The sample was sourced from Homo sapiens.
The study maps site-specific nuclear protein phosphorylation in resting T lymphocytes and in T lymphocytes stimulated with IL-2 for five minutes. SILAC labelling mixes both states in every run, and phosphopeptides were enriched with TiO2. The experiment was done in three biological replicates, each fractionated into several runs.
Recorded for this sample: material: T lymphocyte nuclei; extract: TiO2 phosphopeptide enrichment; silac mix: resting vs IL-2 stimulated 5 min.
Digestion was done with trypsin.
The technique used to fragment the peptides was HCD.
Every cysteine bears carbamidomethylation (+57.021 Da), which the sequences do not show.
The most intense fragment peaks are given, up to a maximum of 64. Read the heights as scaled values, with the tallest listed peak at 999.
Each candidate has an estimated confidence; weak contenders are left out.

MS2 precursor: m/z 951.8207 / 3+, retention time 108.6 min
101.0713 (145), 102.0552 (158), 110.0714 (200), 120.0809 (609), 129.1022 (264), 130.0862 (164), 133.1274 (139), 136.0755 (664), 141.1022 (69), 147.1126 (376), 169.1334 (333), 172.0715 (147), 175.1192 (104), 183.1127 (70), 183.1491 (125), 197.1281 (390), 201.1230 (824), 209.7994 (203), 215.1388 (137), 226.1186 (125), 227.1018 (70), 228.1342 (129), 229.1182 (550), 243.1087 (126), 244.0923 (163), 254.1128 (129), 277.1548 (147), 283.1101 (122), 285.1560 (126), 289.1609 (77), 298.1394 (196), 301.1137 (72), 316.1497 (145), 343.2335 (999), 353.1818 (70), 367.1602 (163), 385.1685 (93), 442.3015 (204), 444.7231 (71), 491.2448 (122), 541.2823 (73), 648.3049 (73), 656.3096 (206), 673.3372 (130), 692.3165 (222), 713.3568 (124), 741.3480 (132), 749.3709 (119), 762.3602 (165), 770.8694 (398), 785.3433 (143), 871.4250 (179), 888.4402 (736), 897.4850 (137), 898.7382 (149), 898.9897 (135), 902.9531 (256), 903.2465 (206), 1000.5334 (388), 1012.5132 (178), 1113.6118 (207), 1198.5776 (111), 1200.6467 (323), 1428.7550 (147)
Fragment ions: 343.2335 y3; 770.8694 b14(2+); 1000.5334 y9; 147.1126 y1; 1200.6467 y11; 129.1022 y1-H2O; 1113.6118 y10; 656.3096 b6; 442.3015 y4; 298.1394 int. DLS-H2O; 1012.5132 b9; 762.3602 b14-NH3(2+); 130.0862 y1-NH3; 102.0552 Imm-E; 1428.7550 y13; 316.1497 int. DLS; 897.4850 b8; 285.1560 int. GNL; 713.3568 b13(2+); 541.2823 b5; 648.3049 b12-NH3(2+); 301.1137 int. GNE
Rank 1: [+43.0058]-GGNLRDKLDGNELDLSLSDLNEVPVK
Confidence: 90%
Modifications: carbamylation on the N-terminus; Precursor error: -4.0 ppm; Source protein: Leucine-rich repeat-containing protein 59 (LRRC59, Q96AG4); Precursor neutral mass: 2852.440 Da; Residues the ladder does not order: G1-R5, K7-L8, G10-L13, S18-E22, P24-V25